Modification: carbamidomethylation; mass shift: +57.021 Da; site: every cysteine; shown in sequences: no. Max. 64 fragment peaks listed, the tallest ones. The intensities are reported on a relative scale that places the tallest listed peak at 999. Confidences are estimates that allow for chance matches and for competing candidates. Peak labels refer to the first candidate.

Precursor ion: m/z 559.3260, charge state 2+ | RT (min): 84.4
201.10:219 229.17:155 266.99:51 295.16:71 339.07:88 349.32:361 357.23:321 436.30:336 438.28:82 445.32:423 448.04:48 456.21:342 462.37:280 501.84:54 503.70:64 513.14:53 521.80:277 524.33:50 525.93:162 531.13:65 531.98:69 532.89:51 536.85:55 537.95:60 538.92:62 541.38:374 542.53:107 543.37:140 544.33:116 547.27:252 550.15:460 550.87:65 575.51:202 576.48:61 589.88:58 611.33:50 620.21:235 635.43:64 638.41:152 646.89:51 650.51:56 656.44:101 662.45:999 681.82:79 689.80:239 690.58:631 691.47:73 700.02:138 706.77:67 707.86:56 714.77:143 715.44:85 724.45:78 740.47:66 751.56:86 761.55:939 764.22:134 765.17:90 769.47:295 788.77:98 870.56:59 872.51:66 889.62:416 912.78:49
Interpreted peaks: 201.10 a2, 229.17 b2, 349.32 y3, 357.23 b3, 438.28 b4-H2O, 445.32 y8 2+ or y4-NH3, 456.21 b4, 462.37 y4, 501.84 y9 2+, 543.37 b5, 550.15 prec-H2O 2+, 575.51 y5, 576.48 y5 isotope, 638.41 b6-H2O, 656.44 b6, 662.45 y6, 751.56 b7-H2O, 761.55 y7, 769.47 b7, 870.56 b8, 872.51 y8-NH3, 889.62 y8
Proposed sequence: DLQVSLITTK
Chance of being right: 99%
Mods: none | Precursor error: -1.4 ppm | Explained intensity: 55% | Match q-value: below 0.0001 | From protein: GntR family regulatory protein (NWMN_1870, A0A0H3KHM2) | Protein positions: 70-79 | Protein's organism: Staphylococcus aureus | Stretches of unproven order: T9-K10

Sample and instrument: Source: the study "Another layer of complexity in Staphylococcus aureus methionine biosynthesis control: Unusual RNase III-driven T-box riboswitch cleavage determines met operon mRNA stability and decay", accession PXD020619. Sample origin: Staphylococcus aureus subsp. aureus str. Newman. Sample conditions: strain: Newman; material: cells; medium: chemically defined medium without methionine; treatment: methionine addition after methionine deprivation; dose: 10 mM methionine; time: 60 min after methionine addition; method: Orbitrap Elite, label-free. Digestion enzyme: trypsin. Spectra were acquired by CID fragmentation. The fragment scans are low resolution (about ±0.5 m/z).